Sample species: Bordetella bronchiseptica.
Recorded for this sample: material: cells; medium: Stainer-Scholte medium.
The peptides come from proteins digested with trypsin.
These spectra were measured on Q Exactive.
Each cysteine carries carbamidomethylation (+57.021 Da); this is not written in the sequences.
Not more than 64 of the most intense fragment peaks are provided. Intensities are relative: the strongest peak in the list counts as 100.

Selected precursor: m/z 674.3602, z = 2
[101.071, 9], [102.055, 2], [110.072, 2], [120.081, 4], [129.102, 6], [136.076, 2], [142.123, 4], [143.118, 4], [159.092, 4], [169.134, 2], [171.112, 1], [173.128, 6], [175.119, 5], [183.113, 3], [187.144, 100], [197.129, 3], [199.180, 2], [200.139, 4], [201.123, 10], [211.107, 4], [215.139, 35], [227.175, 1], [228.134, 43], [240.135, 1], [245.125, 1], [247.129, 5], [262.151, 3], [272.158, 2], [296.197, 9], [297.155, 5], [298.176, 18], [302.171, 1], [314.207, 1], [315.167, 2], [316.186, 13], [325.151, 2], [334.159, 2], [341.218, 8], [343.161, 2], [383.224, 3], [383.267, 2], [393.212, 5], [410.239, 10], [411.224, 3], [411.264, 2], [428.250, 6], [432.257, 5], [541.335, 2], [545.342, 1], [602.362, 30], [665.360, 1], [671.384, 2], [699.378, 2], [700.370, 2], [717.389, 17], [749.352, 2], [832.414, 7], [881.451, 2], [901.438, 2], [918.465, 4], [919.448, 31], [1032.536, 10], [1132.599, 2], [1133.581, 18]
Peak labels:
187.144 a2
228.134 int GIG
215.139 b2
919.448 y9
602.362 y6
298.176 b3-H2O
1133.581 y11
717.389 y7
316.186 b3
201.123 int IS
1032.536 y10
341.218 int GIGL
832.414 y8
173.128 int IS-CO
175.119 y1
432.257 y4
143.118 int GI-CO
262.151 y2
183.113 int IS-H2O
197.129 b2-H2O
699.378 y7-H2O
343.161 int N(+0.98)GIG
901.438 y9-H2O
411.264 b4-H2O
245.125 y2-NH3
302.171 int TIS
171.112 int GI
545.342 y5
665.360 parent-H2O++
Top hit: TITISDN(+0.98)GIGLSR
How sure: 99%
Lower-ranked matches: none in contention
Modifications: deamidation on N7; Calculated monoisotopic mass: 1346.7042 Da; Error: +1.3 ppm; Cleavages seen: 10 of 12; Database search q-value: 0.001; Taxon: Bordetella bronchiseptica; Neutral mass: 1346.706 Da; Residues whose order the peaks leave open: T1-I2, G10-L11